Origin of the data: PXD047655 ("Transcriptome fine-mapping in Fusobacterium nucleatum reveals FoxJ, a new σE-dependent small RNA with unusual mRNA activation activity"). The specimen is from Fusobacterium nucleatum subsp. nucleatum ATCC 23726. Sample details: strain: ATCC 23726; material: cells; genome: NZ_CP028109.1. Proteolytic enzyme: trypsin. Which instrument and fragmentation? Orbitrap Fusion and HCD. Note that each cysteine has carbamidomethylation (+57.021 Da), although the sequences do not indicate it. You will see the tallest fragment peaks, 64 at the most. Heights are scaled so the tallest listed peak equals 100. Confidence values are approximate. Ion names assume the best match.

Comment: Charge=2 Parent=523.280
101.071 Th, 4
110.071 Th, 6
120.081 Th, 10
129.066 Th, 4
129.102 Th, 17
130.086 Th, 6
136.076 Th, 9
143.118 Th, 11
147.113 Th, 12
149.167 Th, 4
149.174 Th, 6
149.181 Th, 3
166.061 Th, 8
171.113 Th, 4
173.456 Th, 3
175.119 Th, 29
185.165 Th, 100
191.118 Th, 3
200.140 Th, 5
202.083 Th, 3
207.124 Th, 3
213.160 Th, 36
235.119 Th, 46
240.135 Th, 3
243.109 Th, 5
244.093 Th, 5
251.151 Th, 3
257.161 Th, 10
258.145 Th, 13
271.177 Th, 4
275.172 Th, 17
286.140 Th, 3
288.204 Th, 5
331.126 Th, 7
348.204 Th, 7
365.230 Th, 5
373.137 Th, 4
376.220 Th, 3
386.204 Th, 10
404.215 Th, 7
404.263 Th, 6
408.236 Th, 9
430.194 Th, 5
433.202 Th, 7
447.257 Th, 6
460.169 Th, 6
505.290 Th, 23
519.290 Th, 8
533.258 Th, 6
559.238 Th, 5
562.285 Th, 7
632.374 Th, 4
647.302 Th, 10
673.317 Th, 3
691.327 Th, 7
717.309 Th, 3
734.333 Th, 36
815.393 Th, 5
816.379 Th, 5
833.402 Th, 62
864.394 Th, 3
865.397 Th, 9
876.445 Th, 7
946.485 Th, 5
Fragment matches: a2 (185.165) | y7 (833.402) | b2 (213.160) | y6 (734.333) | y2 (275.172) | y1-18 (129.102) | y2-17 (258.145) | y1 (147.113) | y3-18 (386.204) | y2-18 (257.161) | y5 (647.302) | y3 (404.215) | internal SNE (331.126) | y4 (533.258) | internal SNEE (460.169) | y1-17 (130.086) | internal VSNE (430.194) | internal NE (244.093) | y7-18 (815.393) | y7-17 (816.379) | y8 (946.485) | internal NEE (373.137) | Q immonium (101.071) | internal SN (202.083) | y6-17 (717.309)
Best match: VIVSNEEQK
How sure: confident
Could also be: none found
Modified residues: none; Calculated monoisotopic mass: 1044.5451 Da; Species: Fusobacterium nucleatum; Observed mass: 1044.545 Da; Residues whose order the peaks leave open: none